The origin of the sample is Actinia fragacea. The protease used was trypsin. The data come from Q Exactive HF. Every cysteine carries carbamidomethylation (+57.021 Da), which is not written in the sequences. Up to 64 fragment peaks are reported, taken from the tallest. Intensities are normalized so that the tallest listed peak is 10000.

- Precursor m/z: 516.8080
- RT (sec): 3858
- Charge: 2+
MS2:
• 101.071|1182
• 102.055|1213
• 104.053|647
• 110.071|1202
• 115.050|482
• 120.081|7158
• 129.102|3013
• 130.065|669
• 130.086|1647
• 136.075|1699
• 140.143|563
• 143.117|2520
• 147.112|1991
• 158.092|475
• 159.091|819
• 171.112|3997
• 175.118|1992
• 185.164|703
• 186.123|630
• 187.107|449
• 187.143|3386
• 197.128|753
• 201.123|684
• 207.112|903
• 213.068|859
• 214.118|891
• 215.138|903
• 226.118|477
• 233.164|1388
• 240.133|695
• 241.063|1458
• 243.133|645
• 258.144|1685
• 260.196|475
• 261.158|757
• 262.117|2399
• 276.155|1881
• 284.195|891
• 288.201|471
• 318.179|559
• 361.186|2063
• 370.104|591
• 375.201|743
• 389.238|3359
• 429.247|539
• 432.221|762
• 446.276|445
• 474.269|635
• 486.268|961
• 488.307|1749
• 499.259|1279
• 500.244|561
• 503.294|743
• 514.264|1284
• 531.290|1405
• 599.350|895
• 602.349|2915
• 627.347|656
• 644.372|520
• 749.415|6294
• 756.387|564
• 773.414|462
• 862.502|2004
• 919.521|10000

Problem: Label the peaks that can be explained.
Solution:
919.521 y8
120.081 imm F
749.415 y6
171.112 b2
389.238 y3
129.102 y1-H2O
602.349 y5
143.117 a2
262.117 internal-FN
361.186 internal-FNV
862.502 y7
147.112 y1
276.155 y2
488.307 y4
258.144 y2-H2O
130.086 y1-NH3
233.164 internal-LF-CO
102.055 imm E
215.138 internal-LE-CO
284.195 b3
214.118 internal-NV
432.221 internal-GLFN
261.158 internal-LF
375.201 internal-LFN
627.347 b6-NH3
243.133 internal-LE
474.269 internal-LFNV
186.123 internal-NV-CO
318.179 internal-GLF
644.372 b6

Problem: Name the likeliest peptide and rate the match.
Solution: IGLFNVLEK, probability 99%

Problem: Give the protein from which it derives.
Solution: Cytochrome P450 3A1-like (LOC116296667, A0A6P8HYV5, Actinia tenebrosa), residues 445 to 453.